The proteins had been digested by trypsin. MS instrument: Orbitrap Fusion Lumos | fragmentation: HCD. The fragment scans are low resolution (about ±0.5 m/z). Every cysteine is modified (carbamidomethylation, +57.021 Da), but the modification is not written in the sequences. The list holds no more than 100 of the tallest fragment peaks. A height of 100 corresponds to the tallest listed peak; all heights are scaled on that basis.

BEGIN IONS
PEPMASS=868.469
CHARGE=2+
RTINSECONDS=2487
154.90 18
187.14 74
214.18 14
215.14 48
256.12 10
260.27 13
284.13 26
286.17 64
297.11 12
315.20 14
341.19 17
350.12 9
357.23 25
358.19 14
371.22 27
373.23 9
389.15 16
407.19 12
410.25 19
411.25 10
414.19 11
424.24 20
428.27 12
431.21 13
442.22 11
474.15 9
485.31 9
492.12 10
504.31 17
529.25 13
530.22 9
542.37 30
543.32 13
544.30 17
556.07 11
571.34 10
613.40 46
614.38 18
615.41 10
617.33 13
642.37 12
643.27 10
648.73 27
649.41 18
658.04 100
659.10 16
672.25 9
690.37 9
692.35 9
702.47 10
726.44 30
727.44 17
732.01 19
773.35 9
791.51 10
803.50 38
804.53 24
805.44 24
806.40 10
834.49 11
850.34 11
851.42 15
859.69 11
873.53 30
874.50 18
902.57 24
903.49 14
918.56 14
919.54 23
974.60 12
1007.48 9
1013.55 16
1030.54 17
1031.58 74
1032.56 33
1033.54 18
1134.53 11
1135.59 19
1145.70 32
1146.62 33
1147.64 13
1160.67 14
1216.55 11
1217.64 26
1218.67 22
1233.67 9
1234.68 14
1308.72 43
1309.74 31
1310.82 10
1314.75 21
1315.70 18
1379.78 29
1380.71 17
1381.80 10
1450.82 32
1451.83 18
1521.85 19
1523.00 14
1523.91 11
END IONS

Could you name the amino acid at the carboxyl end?
Lysine, symbol K.

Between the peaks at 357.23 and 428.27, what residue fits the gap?
The two peaks differ by 71.04; this matches alanine (A), residue mass 71.04.

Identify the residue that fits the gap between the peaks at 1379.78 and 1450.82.
Between the peaks lies a gap of 71.04, matching alanine (A), for which the residue mass is 71.04.

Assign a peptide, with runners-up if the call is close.
1. TIAAAYDQVADIMLIK	99%

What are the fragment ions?
260.27 (y2 +IK), 373.23 (y3 +L), 504.31 (y4 +M), 617.33 (y5 +I), 803.50 (y7 +AD), 902.57 (y8 +V), 1030.54 (y9 +Q), 1145.70 (y10 +D), 1308.72 (y11 +Y), 1379.78 (y12 +A), 690.37 (y12^2), 1450.82 (y13 +A), 1521.85 (y14 +A), 215.14 (b2 +TI), 286.17 (b3 +A), 357.23 (b4 +A), 428.27 (b5 +A), 834.49 (b8 +YDQ), 1013.55 (y9-NH3), 410.25 (b5-H2O), 187.14 (a2), 859.69 (parent-H2O^2), 804.53 (y7 iso1), 903.49 (y8 iso1), 1309.74 (y11 iso1), 1380.71 (y12 iso1), 1451.83 (y13 iso1), 1523.00 (y14 iso1)

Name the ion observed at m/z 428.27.
The peak at m/z 428.27 is b5: the first 5 residues (TIAAA), charge 1+.

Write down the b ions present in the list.
b2, b3, b4, b5 and b8.

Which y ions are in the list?
y2, y3, y4, y5, y7, y8, y9, y10, y11, y12, y13 and y14.